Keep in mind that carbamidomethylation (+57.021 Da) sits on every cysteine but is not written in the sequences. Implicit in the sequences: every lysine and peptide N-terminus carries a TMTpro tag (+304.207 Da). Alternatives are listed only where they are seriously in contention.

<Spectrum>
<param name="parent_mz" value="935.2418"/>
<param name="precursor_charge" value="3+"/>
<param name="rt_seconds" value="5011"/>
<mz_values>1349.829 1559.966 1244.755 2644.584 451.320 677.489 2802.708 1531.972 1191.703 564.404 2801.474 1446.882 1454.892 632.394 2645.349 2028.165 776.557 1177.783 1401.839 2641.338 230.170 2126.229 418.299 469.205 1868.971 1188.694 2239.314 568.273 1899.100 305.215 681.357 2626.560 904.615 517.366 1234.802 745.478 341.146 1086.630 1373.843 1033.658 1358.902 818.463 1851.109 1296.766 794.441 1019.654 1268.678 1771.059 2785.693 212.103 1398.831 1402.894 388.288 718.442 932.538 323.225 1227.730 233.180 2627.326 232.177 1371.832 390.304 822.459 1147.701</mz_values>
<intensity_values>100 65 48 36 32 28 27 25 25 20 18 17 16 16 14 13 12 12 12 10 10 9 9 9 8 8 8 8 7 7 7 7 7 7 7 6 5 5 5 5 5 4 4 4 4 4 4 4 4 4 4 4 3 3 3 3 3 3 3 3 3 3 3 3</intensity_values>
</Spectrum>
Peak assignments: [(212.103, "internal-PN"), (305.215, "cleaved tag"), (341.146, "internal-PNE"), (390.304, "a1"), (418.299, "b1"), (451.320, "y1"), (469.205, "internal-PNEQ"), (517.366, "b2"), (564.404, "y2"), (568.273, "internal-PNEQV"), (632.394, "b3"), (677.489, "y3"), (681.357, "internal-PNEQVL"), (718.442, "internal-DIKG"), (745.478, "b4"), (776.557, "y4"), (904.615, "y5"), (1033.658, "y6"), (1147.701, "y7"), (1177.783, "b5"), (1227.730, "y8-NH3"), (1234.802, "b6"), (1244.755, "y8"), (1349.829, "b7"), (1446.882, "b8"), (1454.892, "y10"), (1531.972, "a9"), (1559.966, "b9"), (1771.059, "b11"), (2028.165, "b13")]
Sequence: LVDIKGDPIPNEQVLIK - near certain, 99%
PTMs: only the fixed ones; Elemental formula: C110[13C]21H222N24[15N]6O35; Calculated monoisotopic mass: 2802.7041 Da; Mass error: -0.2 ppm; Explained intensity: 64%; Bond coverage: 16 of 16; Order not shown by the fragments: none

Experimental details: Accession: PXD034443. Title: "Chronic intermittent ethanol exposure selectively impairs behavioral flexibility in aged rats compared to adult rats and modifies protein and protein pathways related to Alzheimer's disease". The sample was taken from Rattus norvegicus. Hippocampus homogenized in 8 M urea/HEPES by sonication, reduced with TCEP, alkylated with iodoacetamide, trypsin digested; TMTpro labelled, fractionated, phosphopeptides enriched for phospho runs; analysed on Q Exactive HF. Conditions of this sample: material: hippocampus; time: aged (70 weeks old at start); tmt mix: ethanol gavage and water gavage rats; fraction: 10. Proteins were subjected to digestion with trypsin. Mass spectrometer: Q Exactive HF.